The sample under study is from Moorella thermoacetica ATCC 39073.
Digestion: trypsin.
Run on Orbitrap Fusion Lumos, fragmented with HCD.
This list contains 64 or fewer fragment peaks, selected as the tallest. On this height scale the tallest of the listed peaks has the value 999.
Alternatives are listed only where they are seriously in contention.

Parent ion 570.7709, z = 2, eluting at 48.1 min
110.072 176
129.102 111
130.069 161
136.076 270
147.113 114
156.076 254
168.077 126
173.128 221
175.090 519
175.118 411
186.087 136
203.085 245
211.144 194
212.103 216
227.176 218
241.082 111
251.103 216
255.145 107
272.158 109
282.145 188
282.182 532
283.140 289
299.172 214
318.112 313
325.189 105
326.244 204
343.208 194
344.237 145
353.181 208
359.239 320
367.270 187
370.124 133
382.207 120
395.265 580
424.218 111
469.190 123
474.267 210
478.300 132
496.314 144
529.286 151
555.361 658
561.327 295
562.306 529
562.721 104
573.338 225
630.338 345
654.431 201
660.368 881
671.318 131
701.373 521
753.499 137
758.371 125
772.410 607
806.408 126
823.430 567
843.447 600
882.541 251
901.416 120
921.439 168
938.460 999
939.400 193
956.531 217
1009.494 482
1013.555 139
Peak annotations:
938.460 → y8
660.368 → y6
823.430 → y7
175.090 → a2
1009.494 → y9
175.118 → y1
359.239 → y3
318.112 → b3
136.076 → Imm-Y
203.085 → b2
573.338 → y5
474.267 → y4
921.439 → y8-NH3
806.408 → y7-NH3
Candidates:
#1 MADYSVDIAR, 0.99
PTMs: none | Precursor error: -0.8 ppm | Bonds covered: 8 of 9 | Observed mass: 1139.527 Da
Probably mixed in: QGLAAATWPAR/2 at m/z 571.31, with b2 186.087, b3 299.172, y3 343.208, y4 529.286, y5 630.338, y6 701.373, y7 772.410, y8 843.447, y9 956.531, y10 1013.555